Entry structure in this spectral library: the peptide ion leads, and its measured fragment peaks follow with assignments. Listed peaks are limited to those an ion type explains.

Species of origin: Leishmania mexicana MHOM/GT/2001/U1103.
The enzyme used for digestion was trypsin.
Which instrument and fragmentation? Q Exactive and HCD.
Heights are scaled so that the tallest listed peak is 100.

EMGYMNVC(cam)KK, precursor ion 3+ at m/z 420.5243
233.095 <25> "a2", 243.079 <35> "b2-H2O",
275.207 <36> "y2", 345.158 <23> "int MNV",
435.242 <100> "y3", 534.308 <52> "y4",
631.324 <32> "y5-NH3", 648.348 <94> "y5",
779.389 <90> "y6"
Posterior probability: 99%

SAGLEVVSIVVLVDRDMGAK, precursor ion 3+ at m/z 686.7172
187.108 <11> "int VS", 199.144 <20> "int VV",
201.123 <50> "y2-NH3", 216.098 <100> "b3",
229.118 <30> "int EV", 243.134 <13> "int LE",
268.165 <13> "int VVS-H2O", 282.181 <23> "int VSI-H2O",
286.176 <10> "int VVS", 300.155 <30> "int GLE",
300.192 <34> "int VSI", 301.188 <29> "a4",
328.186 <9> "int EVV", 329.181 <11> "b4",
406.212 <26> "y4", 677.340 <38> "y6",
792.361 <21> "y7", 891.435 <44> "y8",
987.493 <9> "y9-NH3", 1004.519 <76> "y9",
1103.588 <80> "y10", 1202.654 <73> "y11",
1315.743 <19> "y12", 1402.772 <48> "y13"
Posterior probability: 99%

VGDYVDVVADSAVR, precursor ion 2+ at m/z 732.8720
187.108 <4> "int VD-CO", 215.103 <9> "int VD",
235.144 <14> "int YV-CO", 251.102 <20> "int DY-CO",
257.160 <6> "y2-NH3", 263.139 <6> "int YV",
272.124 <63> "b3", 279.097 <11> "int DY",
314.172 <10> "int VDV", 336.119 <23> "int GDY",
378.165 <10> "int DYV", 407.192 <32> "a4",
432.257 <67> "y4", 435.187 <16> "b4",
547.284 <11> "y5", 618.320 <37> "y6",
717.389 <63> "y7", 816.458 <49> "y8",
914.456 <5> "y9-NH3", 931.484 <100> "y9",
1030.553 <39> "y10", 1193.625 <7> "y11",
1365.661 <7> "y13"
Posterior probability: 99%

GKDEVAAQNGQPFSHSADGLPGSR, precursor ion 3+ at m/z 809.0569
186.124 <24> "b2", 200.103 <9> "y4-NH3++",
225.098 <8> "int SH", 245.077 <18> "int DE",
245.128 <4> "y2-NH3", 283.140 <17> "b3-H2O",
300.131 <10> "int QNG", 301.150 <16> "b3",
332.160 <4> "int PFS", 344.145 <14> "int DEV",
399.200 <21> "y4-NH3", 412.182 <12> "b4-H2O",
415.181 <4> "int DEVA", 416.225 <55> "y4",
430.192 <17> "b4", 501.265 <12> "a5",
529.260 <11> "b5", 542.267 <4> "y11++",
586.331 <75> "y6", 600.292 <9> "b6",
664.320 <21> "y13++", 671.337 <7> "b7",
701.361 <13> "y7", 772.396 <28> "y8",
859.426 <56> "y9", 913.434 <9> "b9",
996.485 <23> "y10", 1083.520 <34> "y11",
1230.584 <9> "y12", 1309.632 <8> "y13-H2O",
1327.639 <100> "y13", 1626.764 <7> "y16"
Posterior probability: 99%